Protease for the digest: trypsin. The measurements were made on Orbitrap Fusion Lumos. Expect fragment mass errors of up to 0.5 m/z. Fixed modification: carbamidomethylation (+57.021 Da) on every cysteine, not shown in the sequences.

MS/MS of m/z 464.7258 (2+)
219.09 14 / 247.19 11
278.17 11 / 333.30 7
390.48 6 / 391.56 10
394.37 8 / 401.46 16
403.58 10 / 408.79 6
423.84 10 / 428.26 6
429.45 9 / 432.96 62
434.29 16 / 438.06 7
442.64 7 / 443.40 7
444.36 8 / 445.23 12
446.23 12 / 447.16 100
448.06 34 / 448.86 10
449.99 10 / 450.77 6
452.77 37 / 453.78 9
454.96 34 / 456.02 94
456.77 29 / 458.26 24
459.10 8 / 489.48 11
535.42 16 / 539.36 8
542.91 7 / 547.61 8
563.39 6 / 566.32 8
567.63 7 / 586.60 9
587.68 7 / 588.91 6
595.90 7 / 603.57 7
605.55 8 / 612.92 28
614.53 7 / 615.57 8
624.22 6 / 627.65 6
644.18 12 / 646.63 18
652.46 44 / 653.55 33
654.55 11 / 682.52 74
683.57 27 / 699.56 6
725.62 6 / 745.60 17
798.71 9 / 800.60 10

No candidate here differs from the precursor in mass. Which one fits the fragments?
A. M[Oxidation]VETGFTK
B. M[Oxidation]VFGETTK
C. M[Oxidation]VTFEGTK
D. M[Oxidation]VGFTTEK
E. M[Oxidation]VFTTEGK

Candidate E: M[Oxidation]VFTTEGK. Matching the b and y ions to the spectrum gives 3 for A, 6 for B, 5 for C, 5 for D and 9 for E.

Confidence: 99%
Ions assigned: 333.30 -> y3, 434.29 -> y4, 535.42 -> y5, 682.52 -> y6, 391.56 -> y7++, 247.19 -> b2, 394.37 -> b3, 219.09 -> a2, 456.02 -> precursor-H2O++, 683.57 -> y6 M+1